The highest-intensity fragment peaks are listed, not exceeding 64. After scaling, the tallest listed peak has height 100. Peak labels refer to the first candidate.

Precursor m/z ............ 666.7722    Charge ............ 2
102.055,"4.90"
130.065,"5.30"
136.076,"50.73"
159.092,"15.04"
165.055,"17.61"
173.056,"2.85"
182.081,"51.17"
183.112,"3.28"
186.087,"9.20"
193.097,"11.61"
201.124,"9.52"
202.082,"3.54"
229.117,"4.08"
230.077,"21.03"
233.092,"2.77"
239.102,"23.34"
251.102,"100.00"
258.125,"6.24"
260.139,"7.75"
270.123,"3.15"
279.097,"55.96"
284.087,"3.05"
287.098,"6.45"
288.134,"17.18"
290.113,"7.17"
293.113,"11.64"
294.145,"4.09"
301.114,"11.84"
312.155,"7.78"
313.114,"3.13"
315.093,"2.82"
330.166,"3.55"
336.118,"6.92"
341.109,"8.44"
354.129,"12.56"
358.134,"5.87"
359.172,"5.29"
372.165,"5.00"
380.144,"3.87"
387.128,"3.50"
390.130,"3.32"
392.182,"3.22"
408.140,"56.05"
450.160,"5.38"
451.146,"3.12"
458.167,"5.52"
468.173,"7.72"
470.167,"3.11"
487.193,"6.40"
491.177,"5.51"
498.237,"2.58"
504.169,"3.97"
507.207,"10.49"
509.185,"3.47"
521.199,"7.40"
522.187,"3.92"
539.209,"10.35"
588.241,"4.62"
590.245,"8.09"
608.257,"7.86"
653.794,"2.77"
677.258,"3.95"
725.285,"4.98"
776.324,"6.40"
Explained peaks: 182.081: y1 +Y; 239.102: y2 +G; 354.129: y3 +D; 468.173: y4 +N; 539.209: y5 +A; 725.285: y6 +W; 279.097: b2 +DY; 408.140: b3 +E; 507.207: b4 +V; 608.257: b5 +T; 336.118: y3-H2O; 450.160: y4-H2O; 451.146: y4-NH3; 521.199: y5-H2O; 522.187: y5-NH3; 390.130: b3-H2O; 590.245: b5-H2O; 776.324: b6-H2O; 251.102: a2; 380.144: a3; 173.056: int(DG); 183.112: int(VT-H2O); 186.087: int(AN); 201.124: int(VT); 202.082: int(ND-CO); 229.117: int(EV); 230.077: int(ND); 258.125: int(WA); 260.139: int(TW-CO); 270.123: int(TW-H2O); 287.098: int(NDG); 288.134: int(TW); 293.113: int(YE); 301.114: int(AND); 312.155: int(EVT-H2O); 330.166: int(EVT); 358.134: int(ANDG); 359.172: int(TWA); 372.165: int(WAN); 392.182: int(YEV); 487.193: int(WAND); 102.055: immonium E; 136.076: immonium Y; 159.092: immonium W
Sequences that fit: {"DYEVTWANDGY": "high, 99%"}
Molecular formula: C60H77N13O22; Calculated mass: 1331.5306 Da; Explained intensity: 85%; Bonds covered: 9 of 10; Observed mass: 1331.530 Da

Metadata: The sample analysed here came from Homo sapiens. Sample conditions: run type: fraction series; strain: Hep3B; material: cells; health: hepatocellular carcinoma; method: Q Exactive, data-dependent LC-MS/MS; fraction: fraction 19. The fragments were produced by HCD.